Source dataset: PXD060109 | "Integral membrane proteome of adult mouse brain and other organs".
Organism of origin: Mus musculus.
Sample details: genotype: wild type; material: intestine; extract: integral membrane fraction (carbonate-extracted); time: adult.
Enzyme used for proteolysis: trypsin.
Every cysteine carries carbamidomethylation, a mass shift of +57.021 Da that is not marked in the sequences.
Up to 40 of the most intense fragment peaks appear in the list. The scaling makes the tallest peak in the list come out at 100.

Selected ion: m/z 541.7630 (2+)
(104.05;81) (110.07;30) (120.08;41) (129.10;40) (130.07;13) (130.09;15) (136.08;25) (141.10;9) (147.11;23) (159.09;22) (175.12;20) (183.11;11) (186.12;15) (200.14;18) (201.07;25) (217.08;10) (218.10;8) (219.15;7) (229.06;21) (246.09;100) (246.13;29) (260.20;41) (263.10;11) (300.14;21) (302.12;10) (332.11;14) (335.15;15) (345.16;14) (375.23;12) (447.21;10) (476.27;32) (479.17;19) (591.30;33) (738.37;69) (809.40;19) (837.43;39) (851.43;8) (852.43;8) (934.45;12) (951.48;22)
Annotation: 147.11: y1 +K, 260.20: y2 +L, 375.23: y3 +D, 476.27: y4 +T, 591.30: y5 +D, 738.37: y6 +F, 837.43: y7 +V, 951.48: y8 +N, 246.09: b2 +MN, 345.16: b3 +V, 129.10: y1-H2O, 130.09: y1-NH3, 934.45: y8-NH3, 229.06: b2-NH3, 218.10: a2, 217.08: internal DT, 263.10: internal FD, 332.11: internal DTD, 479.17: internal FDTD, 104.05: imm. M, 120.08: imm. F
Rank 1: MNVFDTDLK (almost certain, 99%)
Modifications: none
Formula: C47H75N11O16S
Calculated monoisotopic mass: 1081.5114 Da
Precursor mass error: +0.0 ppm
Explained intensity: 68%
Protein match: Sarcoplasmic/endoplasmic reticulum calcium ATPase 3 (Atp2a3, Q64518)
Organism: Mus musculus
Residues whose order the peaks leave open: none